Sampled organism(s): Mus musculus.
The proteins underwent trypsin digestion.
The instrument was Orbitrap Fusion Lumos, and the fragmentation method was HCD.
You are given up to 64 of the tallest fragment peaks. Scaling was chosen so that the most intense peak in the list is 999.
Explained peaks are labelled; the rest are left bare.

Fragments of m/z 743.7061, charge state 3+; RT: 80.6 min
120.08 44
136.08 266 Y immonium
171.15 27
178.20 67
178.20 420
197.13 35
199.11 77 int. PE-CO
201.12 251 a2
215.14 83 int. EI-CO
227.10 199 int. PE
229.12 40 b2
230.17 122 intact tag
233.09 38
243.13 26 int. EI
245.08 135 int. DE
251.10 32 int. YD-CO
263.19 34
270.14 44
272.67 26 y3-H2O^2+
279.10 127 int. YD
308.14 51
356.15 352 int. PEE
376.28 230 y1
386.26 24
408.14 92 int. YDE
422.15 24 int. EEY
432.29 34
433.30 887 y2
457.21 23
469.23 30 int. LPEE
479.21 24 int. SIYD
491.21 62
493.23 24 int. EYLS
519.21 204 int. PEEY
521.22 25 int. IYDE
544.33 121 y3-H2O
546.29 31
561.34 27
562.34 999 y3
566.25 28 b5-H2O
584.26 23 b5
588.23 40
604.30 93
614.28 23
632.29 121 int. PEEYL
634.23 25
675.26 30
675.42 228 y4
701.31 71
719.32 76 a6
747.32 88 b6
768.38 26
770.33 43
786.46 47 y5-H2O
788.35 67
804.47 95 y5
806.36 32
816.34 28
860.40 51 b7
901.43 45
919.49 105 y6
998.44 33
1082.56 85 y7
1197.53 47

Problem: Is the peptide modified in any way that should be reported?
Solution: Yes. On the peptide: a TMT 6/10/11-plex tag on K17.

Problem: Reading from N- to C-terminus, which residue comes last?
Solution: K = lysine.

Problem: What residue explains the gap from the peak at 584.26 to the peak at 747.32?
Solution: The residue mass of tyrosine (Y) is 163.06, which matches the gap of 163.06.

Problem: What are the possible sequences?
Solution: DLPEEYLSSIYDEIEGK[TMT6plex] [0.99]

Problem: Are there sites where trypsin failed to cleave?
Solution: There are none.